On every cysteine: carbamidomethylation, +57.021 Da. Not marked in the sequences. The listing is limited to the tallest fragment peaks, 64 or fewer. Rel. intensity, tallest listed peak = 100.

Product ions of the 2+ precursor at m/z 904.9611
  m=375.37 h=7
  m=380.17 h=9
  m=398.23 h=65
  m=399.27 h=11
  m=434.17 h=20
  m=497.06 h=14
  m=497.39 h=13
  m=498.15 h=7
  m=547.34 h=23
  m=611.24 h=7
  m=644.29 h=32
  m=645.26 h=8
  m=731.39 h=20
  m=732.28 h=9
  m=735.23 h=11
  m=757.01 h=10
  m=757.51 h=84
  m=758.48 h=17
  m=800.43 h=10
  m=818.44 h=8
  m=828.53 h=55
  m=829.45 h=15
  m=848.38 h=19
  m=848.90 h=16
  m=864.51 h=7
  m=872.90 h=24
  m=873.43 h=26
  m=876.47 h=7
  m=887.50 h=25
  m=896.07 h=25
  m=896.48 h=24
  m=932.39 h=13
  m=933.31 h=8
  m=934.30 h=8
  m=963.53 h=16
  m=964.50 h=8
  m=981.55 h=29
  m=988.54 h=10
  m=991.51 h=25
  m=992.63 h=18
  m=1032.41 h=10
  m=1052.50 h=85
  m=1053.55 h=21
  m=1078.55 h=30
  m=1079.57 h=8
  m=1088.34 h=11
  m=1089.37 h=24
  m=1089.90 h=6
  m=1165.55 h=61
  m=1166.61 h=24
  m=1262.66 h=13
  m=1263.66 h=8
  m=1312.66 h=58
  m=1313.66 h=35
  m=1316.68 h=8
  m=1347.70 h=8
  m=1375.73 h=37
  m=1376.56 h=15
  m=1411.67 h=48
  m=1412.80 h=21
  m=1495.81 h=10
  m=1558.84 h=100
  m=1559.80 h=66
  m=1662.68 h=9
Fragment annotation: y4 434.17 | y5 +I 547.34 | y7 +PI 757.51 | y8 +A 828.53 | y9 +Y 991.51 | y10 +S 1078.55 | y11 +S 1165.55 | y12 +M[+15.9949] 1312.66 | y13 +V 1411.67 | y14 +F 1558.84 | y15 2+ +H 848.38 | b3 +IHF 398.23 | b4 +V 497.39 | b5 +M[+15.9949] 644.29 | b6 +S 731.39 | b7 +S 818.44 | b8 +Y 981.55 | b9 +A 1052.50 | b11 +PI 1262.66 | b12 +I 1375.73 | b3-H2O 380.17 | b7-H2O 800.43 | b8-H2O 963.53 | a12 1347.70 | p-H2O 2+ 896.07 | b3 isotope 399.27 | b5 isotope 645.26 | b6 isotope 732.28 | y7 isotope 758.48 | y8 isotope 829.45 | b8-H2O isotope 964.50 | y9 isotope 992.63 | b9 isotope 1053.55 | y10 isotope 1079.57 | y11 isotope 1166.61 | b11 isotope 1263.66 | y12 isotope 1313.66 | b12 isotope 1376.56 | y13 isotope 1412.80 | y14 isotope 1559.80
Rank 1: IHFVM[+15.9949]SSYAPIISAEK [99%]
PTMs: oxidation on M5 | Calculated mass: 1807.9179 Da | Explained intensity: 80% | Observed mass: 1807.908 Da

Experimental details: The sample was taken from Prymnesium parvum. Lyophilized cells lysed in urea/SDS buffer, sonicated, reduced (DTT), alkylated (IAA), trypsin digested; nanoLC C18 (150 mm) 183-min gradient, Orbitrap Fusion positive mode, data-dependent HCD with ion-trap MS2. Experimental condition: strain: 12B1; material: lyophilized cell pellet; extract: tryptic peptides (urea/SDS lysate). Proteolysis: trypsin. MS instrument: Orbitrap Fusion | fragmentation: CID. Fragment masses are of low resolution, good to about 0.5 m/z.